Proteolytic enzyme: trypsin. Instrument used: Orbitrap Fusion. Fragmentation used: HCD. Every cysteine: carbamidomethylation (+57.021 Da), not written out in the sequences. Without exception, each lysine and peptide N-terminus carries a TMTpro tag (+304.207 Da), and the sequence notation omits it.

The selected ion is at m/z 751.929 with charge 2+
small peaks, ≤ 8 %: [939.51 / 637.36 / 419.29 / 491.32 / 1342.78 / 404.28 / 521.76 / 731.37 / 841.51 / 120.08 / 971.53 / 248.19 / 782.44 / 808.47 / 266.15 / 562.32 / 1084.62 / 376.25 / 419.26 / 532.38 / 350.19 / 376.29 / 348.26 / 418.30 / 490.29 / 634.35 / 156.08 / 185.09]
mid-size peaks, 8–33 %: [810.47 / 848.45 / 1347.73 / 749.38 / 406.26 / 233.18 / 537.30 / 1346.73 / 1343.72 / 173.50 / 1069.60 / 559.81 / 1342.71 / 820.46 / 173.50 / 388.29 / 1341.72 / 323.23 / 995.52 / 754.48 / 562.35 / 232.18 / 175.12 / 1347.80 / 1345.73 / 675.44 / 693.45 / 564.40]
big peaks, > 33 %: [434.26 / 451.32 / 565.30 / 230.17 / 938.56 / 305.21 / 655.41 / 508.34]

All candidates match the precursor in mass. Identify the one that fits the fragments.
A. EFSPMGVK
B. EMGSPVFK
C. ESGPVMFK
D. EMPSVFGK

Answer: D
The b and y ion matches total 3 for A, 5 for B, 3 for C and 12 for D.

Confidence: confident
Fragment annotation: 120.08 (immonium F), 185.09 (internal PS), 305.21 (intact tag), 406.26 (a1), 434.26 (b1), 451.32 (y1), 491.32 (y2-NH3), 508.34 (y2), 537.30 (a2), 565.30 (b2), 634.35 (a3), 655.41 (y3), 731.37 (b4-H2O), 749.38 (b4), 754.48 (y4), 820.46 (a5), 841.51 (y5), 848.45 (b5), 938.56 (y6), 995.52 (b6), 1069.60 (y7)